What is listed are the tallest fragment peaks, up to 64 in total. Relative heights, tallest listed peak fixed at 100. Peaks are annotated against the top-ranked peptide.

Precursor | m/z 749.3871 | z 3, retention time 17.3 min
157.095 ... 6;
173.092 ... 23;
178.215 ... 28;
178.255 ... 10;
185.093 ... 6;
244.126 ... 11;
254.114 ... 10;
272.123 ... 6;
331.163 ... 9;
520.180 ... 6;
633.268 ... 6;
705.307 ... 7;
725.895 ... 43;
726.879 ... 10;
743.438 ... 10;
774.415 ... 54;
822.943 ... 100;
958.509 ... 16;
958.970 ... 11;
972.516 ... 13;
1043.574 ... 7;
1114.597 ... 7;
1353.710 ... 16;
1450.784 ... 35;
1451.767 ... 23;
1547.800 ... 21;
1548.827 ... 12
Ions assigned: 1114.60 [y10], 1353.71 [y13 +PAA], 1450.78 [y14 +P], 725.90 [y14^2], 1547.80 [y15 +P], 774.42 [y15^2], 822.94 [y16^2 +P], 958.51 [y19^2 +PSS], 173.09 [b2 +TA], 244.13 [b3 +A], 331.16 [b4 +S], 185.09 [internal-SP]
Top hit: TAASPSSPPPPAAEANDATPLKR (prob. 90%)
Error: +2.5 ppm; Backbone bonds with an ion: 8 of 22; Source protein: Uncharacterized protein (I4F81_001068, A0ACC3BLU4); Residues: 47-69; Precursor neutral mass: 2245.139 Da; Termini: one end was not made by the enzyme

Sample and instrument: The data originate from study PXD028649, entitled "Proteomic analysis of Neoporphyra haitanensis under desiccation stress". Origin (species): Pyropia haitanensis. The study asks how the intertidal red alga Neoporphyra haitanensis responds at the protein level to desiccation and rehydration cycling. Thalli were air-dried to set relative water contents and then rehydrated. These runs compare fully hydrated thalli with thalli dried to 5% relative water content, using label-free proteomics. Sample details: material: thalli; treatment: hydrated (control). The proteins had been digested by trypsin. Note that the data were acquired on Orbitrap Fusion Lumos with HCD fragmentation.